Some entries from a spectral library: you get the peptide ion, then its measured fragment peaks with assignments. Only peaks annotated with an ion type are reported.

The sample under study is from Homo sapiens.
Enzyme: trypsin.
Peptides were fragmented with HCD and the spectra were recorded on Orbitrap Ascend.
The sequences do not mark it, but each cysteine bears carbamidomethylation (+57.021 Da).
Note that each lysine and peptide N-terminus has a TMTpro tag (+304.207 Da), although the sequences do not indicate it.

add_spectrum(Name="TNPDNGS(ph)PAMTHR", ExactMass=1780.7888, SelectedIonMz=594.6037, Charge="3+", productMz=np.array([141.10, 158.09, 169.10, 175.12, 185.09, 213.09, 295.15, 305.21, 312.18, 327.13, 356.68, 378.27, 391.19, 406.26, 413.23, 419.70, 476.72, 492.31, 502.30, 503.28, 520.30, 526.26, 544.27, 561.94, 582.76, 615.30, 694.35, 695.33, 712.35, 732.38, 781.38, 838.40, 846.43, 903.45, 936.37, 952.44, 972.47, 1067.47, 1164.52]), ab=np.array([5, 2, 3, 23, 4, 17, 2, 2, 8, 6, 24, 2, 10, 14, 18, 20, 5, 6, 7, 2, 100, 2, 29, 14, 9, 33, 2, 2, 45, 32, 6, 32, 9, 3, 2, 33, 17, 7, 3]), label=["int(PA-CO)", "y1-NH3", "int(PA)", "y1", "int(PD-CO)", "int(PD)", "y2-NH3", "tag ion", "y2", "int(NPD)", "y6(2+)", "a1", "y7-H3PO4(2+)", "b1", "y3", "y8-H3PO4(2+)", "y9-H3PO4(2+)", "a2", "b2-H2O", "b2-NH3", "b2", "y4-H2O", "y4", "precursor-H3PO4(3+)", "y11-H3PO4(2+)", "y5", "y6-H2O", "y6-NH3", "y6", "b4", "y7-H3PO4", "y8-H3PO4", "b5", "b6", "y8", "y9-H3PO4", "b7-H3PO4", "y10-H3PO4", "y11-H3PO4"])
Probability correct: 99%